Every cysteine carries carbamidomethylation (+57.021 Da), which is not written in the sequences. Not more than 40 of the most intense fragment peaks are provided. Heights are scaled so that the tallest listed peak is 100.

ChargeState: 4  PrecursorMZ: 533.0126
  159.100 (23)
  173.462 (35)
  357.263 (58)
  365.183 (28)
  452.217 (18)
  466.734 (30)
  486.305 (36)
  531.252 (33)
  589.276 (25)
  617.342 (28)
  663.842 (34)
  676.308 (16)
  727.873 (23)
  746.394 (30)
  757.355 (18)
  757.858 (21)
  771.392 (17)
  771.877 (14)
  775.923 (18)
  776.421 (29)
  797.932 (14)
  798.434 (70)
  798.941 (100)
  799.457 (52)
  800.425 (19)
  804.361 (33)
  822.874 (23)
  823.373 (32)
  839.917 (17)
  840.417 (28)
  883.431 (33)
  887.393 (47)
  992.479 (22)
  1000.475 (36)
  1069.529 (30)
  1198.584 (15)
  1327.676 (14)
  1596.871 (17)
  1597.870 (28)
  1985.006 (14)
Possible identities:
  EAFSHSQKEEPPEMELLK (firm, 99%)
Mods: none
Elemental formula: C93H145N23O32S
Precursor error: +3.1 ppm
Intensity explained: 62%
Bond coverage: 13 of 17
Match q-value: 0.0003
Protein: Trafficking protein particle complex 8 (Trappc8, A0A286YCX6)
Protein's organism: Mus musculus
Measured neutral mass: 2128.021 Da
Peak annotations:
* 357.263 = z3
* 365.183 = c3
* 452.217 = c4
* 466.734 = c8(2+)
* 486.305 = z4
* 531.252 = c9(2+)
* 589.276 = c5
* 617.342 = z5
* 663.842 = z11(2+)
* 676.308 = c6
* 727.873 = z12(2+)
* 746.394 = z6
* 757.355 = c13(2+)
* 757.858 = c13(2+) 13C
* 771.392 = z13(2+)
* 804.361 = c7
* 822.874 = c14(2+)
* 823.373 = c14(2+) 13C
* 839.917 = z14(2+)
* 840.417 = z14(2+) 13C
* 883.431 = z15(2+)
* 887.393 = c15(2+)
* 992.479 = z17(2+)
* 1000.475 = c17(2+)
* 1069.529 = z9
* 1198.584 = z10

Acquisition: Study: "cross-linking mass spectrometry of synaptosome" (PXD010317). This sample is of Mus musculus origin. Sample details: run type: fraction series; strain: C57BL/6; material: cerebellum; extract: synaptosome fraction; treatment: DSSO cross-linking; fraction: SCX fraction 19. The digest was prepared with trypsin. The measurements used LTQ Orbitrap Elite as the mass spectrometer and ETD for fragmentation.